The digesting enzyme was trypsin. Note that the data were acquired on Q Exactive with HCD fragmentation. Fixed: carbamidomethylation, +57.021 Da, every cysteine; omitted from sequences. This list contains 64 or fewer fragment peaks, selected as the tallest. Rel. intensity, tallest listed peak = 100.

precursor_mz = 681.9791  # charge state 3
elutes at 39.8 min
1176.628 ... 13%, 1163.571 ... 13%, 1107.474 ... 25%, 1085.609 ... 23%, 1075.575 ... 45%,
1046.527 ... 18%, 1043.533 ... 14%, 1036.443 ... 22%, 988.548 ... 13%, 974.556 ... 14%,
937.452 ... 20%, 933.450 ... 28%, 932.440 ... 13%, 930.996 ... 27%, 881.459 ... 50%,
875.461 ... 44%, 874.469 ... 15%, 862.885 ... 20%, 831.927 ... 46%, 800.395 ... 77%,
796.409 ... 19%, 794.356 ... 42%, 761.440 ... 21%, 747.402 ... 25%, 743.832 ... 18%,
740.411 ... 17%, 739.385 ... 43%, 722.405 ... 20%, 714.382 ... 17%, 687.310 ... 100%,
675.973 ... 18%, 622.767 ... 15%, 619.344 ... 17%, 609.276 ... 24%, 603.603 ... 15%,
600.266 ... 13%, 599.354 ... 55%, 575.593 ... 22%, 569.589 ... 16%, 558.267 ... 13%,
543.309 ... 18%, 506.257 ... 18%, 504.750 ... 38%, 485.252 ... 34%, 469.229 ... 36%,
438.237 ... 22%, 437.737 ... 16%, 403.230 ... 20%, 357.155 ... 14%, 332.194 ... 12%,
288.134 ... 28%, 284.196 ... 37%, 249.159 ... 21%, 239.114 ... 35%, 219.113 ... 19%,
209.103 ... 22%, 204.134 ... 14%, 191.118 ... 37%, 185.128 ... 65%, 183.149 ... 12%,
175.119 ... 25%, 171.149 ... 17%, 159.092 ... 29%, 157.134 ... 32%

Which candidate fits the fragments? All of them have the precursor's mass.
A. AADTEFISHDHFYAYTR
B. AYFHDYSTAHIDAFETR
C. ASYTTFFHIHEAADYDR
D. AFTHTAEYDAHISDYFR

Final answer: D, AFTHTAEYDAHISDYFR.

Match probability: 99%
Identified fragments: 175.12 y1 | 485.25 y3 | 687.31 y5 | 800.40 y6 | 937.45 y7 | 469.23 y7^2 | 504.75 y8^2 | 743.83 y12^2 | 794.36 y13^2 | 862.89 y14^2 | 575.59 y14^3 | 609.28 y15^3 | 219.11 b2 | 558.27 b5 | 1036.44 b9 | 1107.47 b10 | 622.77 b11^2 | 191.12 a2 | 675.97 parent-H2O^3
Probably co-isolated: WTSLQQLTTER [z=2] - 288.13 b2 | 506.26 y4 | 619.34 y5 | 747.40 y6 | 875.46 y7 | 988.55 y8 | 1075.58 y9 | 1176.63 y10